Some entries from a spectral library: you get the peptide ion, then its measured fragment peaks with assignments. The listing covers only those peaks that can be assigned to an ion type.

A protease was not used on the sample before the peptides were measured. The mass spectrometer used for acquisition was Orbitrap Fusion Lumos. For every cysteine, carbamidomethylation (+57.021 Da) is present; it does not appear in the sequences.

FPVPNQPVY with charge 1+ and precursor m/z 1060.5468
120.08 : 7% "Imm-F"
136.07 : 4% "Imm-Y"
217.13 : 13% "a2"
245.13 : 16% "b2"
281.15 : 8% "y2"
325.19 : 6% "internal QPV"
340.16 : 100% "internal PNQ"
344.20 : 10% "b3"
378.20 : 36% "y3"
437.21 : 5% "internal PNQP"
441.25 : 5% "b4"
488.25 : 15% "y4-H2O"
506.26 : 7% "y4"
536.28 : 10% "internal PVPNQ"
555.29 : 8% "b5"
683.35 : 9% "b6"
700.33 : 10% "y6-NH3"
717.35 : 19% "y6"
Reliability: 99%

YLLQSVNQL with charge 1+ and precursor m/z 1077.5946
101.07 : 10% "Imm-Q"
136.07 : 44% "Imm-Y"
198.09 : 12% "internal QS-H2O"
216.10 : 13% "internal QS"
227.18 : 9% "internal LL"
242.15 : 47% "y2-H2O"
243.11 : 31% "internal NQ"
249.16 : 62% "a2"
277.15 : 100% "b2"
297.15 : 17% "internal QSV-H2O"
301.15 : 8% "internal SVN"
311.17 : 33% "internal LQS-H2O"
315.17 : 10% "internal QSV"
329.18 : 19% "internal LQS"
355.23 : 13% "internal LLQ"
374.20 : 11% "y3"
390.24 : 28% "b3"
429.21 : 17% "internal QSVN"
518.29 : 13% "b4"
542.29 : 9% "y5-H2O"
587.32 : 10% "b5-H2O"
605.33 : 13% "b5"
670.35 : 10% "y6-H2O"
Reliability: 99%

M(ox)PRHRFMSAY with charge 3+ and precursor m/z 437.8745
120.08 : 2% "Imm-F"
136.08 : 44% "Imm-Y"
182.08 : 30% "y1"
253.12 : 2% "y2"
677.33 : 6% "b5-NH3"
694.35 : 6% "b5"
813.43 : 5% "a6"
824.40 : 11% "b6-NH3"
841.42 : 8% "b6"
908.46 : 4% "b7-CH4SO"
944.47 : 13% "a7"
972.46 : 9% "b7"
995.50 : 20% "b8-CH4SO"
1031.50 : 44% "a8"
1041.48 : 29% "b8-H2O"
1059.49 : 38% "b8"
1066.53 : 9% "b9-CH4SO"
1102.54 : 100% "a9"
1130.53 : 13% "b9"
Reliability: 98%